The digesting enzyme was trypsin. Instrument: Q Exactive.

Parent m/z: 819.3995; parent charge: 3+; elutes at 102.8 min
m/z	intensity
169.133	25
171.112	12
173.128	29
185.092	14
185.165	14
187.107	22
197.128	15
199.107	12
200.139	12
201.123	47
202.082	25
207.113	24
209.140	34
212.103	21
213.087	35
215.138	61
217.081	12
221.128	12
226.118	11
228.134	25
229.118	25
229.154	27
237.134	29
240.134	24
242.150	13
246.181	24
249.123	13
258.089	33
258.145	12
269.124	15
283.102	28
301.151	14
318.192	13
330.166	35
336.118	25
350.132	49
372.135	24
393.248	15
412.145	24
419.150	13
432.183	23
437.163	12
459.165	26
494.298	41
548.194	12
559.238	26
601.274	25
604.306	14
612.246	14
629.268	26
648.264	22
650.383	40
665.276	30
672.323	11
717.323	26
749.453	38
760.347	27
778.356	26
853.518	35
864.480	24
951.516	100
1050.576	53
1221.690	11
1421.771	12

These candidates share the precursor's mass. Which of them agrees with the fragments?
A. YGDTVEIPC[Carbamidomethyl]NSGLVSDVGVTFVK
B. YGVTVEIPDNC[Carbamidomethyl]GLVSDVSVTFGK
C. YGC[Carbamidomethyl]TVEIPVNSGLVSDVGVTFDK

Option A. Count the b and y ions that match: 14 for A, 0 for B and 0 for C.

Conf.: probable, 90%
Fragment assignments: y3++ 197.128 | y2-NH3 229.154 | int. SGL-H2O 240.134 | y2 246.181 | int. SGL 258.145 | int. TVE 330.166 | b3 336.118 | int. PC[Carbamidomethyl]N 372.135 | y3 393.248 | b4-H2O 419.150 | b4 437.163 | int. PC[Carbamidomethyl]NS 459.165 | y4 494.298 | int. PC[Carbamidomethyl]NSGL 629.268 | y6 650.383 | b6 665.276 | y7 749.453 | b7-H2O 760.347 | b7 778.356 | y8 864.480 | y9 951.516 | y10 1050.576 | y14 1421.771